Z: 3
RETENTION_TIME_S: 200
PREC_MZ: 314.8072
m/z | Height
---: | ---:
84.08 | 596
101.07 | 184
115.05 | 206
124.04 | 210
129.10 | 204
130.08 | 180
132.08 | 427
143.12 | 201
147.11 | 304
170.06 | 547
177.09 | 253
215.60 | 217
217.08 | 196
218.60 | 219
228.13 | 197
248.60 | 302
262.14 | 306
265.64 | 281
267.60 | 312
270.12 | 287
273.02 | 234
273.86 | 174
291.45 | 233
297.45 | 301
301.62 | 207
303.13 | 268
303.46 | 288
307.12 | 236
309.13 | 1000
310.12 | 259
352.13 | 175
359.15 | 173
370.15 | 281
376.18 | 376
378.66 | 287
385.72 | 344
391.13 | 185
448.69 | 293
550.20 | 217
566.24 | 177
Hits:
- WHGDANDK: 95%
Modifications: none; Monoisotopic mass: 941.3991 Da; Precursor mass error: +0.7 ppm; Bonds covered: 4 of 7; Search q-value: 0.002; Neutral mass: 941.400 Da; Order not fixed by the main ion series: W1-D4
Fragment assignments: K-NH3 immonium (84.08), y1-H2O (129.10), y1 (147.11), y4-NH3++ (215.60), b4++ (248.60), y2 (262.14), y6-NH3++ (301.62), p-NH3+++ (309.13), internal HGD (310.12), y3-NH3 (359.15), y7-NH3++ (370.15), y3 (376.18)

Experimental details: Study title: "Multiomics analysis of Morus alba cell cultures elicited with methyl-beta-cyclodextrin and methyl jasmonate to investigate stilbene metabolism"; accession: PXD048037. The analysed material came from Morus alba. Experimental condition: material: suspension culture cells; extract: total protein, phenol extraction, tryptic digest. Digestion: trypsin. Peptides were fragmented with CID and the spectra were recorded on 6550 iFunnel Q-TOF LC/MS.